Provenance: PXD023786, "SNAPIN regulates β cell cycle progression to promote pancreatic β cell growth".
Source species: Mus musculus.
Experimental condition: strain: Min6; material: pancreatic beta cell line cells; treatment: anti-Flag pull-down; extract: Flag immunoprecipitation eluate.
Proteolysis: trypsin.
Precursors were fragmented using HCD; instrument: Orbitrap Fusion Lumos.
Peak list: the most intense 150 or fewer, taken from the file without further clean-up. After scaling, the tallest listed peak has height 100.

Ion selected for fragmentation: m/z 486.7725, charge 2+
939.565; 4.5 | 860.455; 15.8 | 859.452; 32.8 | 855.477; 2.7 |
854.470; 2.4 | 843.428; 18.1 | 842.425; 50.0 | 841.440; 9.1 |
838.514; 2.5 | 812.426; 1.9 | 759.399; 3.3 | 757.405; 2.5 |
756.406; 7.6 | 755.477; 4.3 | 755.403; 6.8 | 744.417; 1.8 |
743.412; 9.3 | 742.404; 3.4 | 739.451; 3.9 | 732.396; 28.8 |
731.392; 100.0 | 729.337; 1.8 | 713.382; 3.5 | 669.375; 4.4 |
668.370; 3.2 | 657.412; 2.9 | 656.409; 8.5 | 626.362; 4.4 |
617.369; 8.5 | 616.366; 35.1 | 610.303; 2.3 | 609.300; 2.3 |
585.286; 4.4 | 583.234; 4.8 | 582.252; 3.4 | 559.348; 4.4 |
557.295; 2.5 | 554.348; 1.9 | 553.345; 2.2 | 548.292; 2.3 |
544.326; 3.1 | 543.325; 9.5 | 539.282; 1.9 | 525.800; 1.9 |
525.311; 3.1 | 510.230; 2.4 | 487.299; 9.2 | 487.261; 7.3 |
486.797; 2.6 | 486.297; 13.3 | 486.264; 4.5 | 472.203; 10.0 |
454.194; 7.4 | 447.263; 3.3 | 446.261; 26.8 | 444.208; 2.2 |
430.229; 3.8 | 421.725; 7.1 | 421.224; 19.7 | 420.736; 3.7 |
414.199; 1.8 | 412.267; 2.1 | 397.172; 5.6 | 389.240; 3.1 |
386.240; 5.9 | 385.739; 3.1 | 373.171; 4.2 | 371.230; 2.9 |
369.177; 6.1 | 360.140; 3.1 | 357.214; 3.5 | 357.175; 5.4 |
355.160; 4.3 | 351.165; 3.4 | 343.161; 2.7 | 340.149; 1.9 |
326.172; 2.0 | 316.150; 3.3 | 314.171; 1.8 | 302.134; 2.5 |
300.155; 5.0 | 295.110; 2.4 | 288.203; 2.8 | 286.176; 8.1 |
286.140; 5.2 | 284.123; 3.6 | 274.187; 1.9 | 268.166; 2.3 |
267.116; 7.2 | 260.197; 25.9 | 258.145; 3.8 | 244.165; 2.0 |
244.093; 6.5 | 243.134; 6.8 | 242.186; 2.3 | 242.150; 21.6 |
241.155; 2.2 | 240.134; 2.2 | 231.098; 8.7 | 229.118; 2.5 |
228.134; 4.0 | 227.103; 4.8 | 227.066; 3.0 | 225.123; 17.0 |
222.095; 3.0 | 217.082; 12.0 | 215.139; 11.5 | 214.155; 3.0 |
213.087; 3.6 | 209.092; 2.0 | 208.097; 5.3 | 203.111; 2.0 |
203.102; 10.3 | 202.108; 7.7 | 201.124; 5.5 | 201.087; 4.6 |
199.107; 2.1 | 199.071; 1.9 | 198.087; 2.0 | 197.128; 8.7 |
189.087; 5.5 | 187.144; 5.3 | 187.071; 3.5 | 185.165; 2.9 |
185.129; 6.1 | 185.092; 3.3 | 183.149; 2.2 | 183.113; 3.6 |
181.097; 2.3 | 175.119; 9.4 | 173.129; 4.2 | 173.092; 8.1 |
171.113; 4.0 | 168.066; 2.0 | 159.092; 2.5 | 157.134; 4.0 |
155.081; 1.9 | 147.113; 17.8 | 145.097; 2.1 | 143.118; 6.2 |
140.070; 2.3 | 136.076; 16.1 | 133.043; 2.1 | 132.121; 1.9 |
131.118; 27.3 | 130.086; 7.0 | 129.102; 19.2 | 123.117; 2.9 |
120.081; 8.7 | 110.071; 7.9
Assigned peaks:
147.11 y(1) +K
260.20 y(2) +L
389.24 y(3) +E
446.26 y(4) +G
559.35 y(5) +L
616.37 y(6) +G
731.39 y(7) +D
859.45 y(8) +Q
430.23 y(8)(2+)
242.15 b(2) +IQ
357.18 b(3) +D
414.20 b(4) +G
129.10 y(1)-H2O
130.09 y(1)-NH3
242.19 y(2)-H2O
371.23 y(3)-H2O
713.38 y(7)-H2O
841.44 y(8)-H2O
842.43 y(8)-NH3
421.22 y(8)-H2O(2+)
225.12 b(2)-NH3
340.15 b(3)-NH3
397.17 b(4)-NH3
214.16 a(2)
143.12 internal-GL-CO
171.11 internal-GL
187.07 internal-GE
215.14 internal-EL-CO
228.13 internal-GLG
243.13 internal-EL
244.09 internal-QD
286.14 internal-DGL
300.16 internal-LGE
343.16 internal-DGLG
421.73 y(8)-H2O(2+) iso1
447.26 y(4) iso1
617.37 y(6) iso1
732.40 y(7) iso1
843.43 y(8)-NH3 iso1
860.46 y(8) iso1
Potential peptides:
1. IQDGLGELK (prob. 99%)
Mods: none
Theoretical neutral mass: 971.5288 Da
Precursor mass error: +1.7 ppm
Matched intensity: 53%
Cleavages seen: 8 of 8
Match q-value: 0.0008
Protein: Cullin-1 (Cul1, Q9WTX6)
Protein's organism: Mus musculus